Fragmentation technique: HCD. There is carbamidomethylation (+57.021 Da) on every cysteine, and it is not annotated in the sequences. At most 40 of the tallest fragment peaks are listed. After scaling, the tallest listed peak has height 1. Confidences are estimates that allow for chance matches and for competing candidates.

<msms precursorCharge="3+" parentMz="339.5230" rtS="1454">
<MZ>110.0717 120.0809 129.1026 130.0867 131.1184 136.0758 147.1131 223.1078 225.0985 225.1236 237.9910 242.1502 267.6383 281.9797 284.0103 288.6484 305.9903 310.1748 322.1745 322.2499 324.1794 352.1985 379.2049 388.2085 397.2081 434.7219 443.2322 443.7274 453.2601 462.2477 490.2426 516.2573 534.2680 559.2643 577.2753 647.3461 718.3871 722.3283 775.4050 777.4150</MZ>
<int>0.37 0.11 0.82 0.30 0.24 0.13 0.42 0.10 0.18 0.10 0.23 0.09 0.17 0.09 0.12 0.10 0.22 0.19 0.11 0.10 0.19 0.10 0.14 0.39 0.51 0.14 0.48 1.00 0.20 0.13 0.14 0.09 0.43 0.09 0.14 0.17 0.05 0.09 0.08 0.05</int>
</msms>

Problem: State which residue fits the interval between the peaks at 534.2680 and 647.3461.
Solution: For a gap of 113.0781, the match is leucine or isoleucine (L/I), with residue mass 113.0841.

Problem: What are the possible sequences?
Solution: IQGALHSYK 99%

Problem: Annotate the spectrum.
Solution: imm. H (110.07); y1-H2O (129.10); y1-NH3 (130.09); imm. Y (136.08); y1 (147.11); internal HS (225.10); b2-NH3 (225.12); b2 (242.15); y4++ (267.64); y2 (310.17); y5++ (324.18); b4-H2O (352.20); y7++ (388.21); y3 (397.21); y8-H2O++ (443.23); y8-NH3++ (443.73); y4-H2O (516.26); y4 (534.27); y5 (647.35); y6 (718.39); y7 (775.41)